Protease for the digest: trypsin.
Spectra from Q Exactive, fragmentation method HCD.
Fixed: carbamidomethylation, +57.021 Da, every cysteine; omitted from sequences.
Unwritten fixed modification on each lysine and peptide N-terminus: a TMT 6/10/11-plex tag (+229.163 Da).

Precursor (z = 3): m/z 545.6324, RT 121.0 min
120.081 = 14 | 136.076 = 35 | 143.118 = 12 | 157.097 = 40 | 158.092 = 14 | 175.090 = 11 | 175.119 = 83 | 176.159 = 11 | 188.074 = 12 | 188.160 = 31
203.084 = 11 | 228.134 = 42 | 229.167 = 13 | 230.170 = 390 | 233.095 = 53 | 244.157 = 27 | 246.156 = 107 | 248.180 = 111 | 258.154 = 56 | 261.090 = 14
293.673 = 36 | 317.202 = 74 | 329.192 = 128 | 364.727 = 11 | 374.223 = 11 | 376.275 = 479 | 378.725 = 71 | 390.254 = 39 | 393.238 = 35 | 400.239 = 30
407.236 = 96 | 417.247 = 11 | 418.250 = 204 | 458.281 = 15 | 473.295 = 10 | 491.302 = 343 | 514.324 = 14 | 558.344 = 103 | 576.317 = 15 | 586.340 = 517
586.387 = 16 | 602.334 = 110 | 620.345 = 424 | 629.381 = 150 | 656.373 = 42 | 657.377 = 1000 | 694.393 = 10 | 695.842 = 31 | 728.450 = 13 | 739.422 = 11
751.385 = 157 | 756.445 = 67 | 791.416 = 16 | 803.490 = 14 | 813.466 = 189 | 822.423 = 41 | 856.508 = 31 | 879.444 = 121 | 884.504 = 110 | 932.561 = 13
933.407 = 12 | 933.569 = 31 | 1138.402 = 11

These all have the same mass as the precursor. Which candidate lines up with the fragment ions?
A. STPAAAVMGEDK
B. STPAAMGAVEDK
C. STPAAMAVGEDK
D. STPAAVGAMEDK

Choose D, STPAAVGAMEDK. Matches (b and y ions) = 8 for A, 8 for B, 8 for C and 14 for D.

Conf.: 0.99
Annotation: 157.10 internal VG | 175.09 internal AM-CO | 203.08 internal AM | 228.13 internal AVG | 230.17 whole tag | 233.10 internal ME-CO | 246.16 y2²⁺ | 261.09 internal ME | 317.20 b1 | 376.28 y1 | 390.25 a2 | 400.24 b2-H2O | 418.25 b2 | 473.30 y2-H2O | 491.30 y2 | 558.34 a4 | 586.34 b4 | 602.33 y3-H2O | 620.35 y3 | 629.38 a5 | 657.38 b5 | 728.45 a6 | 751.39 y4 | 756.45 b6 | 813.47 b7 | 822.42 y5 | 856.51 a8 | 879.44 y6 | 884.50 b8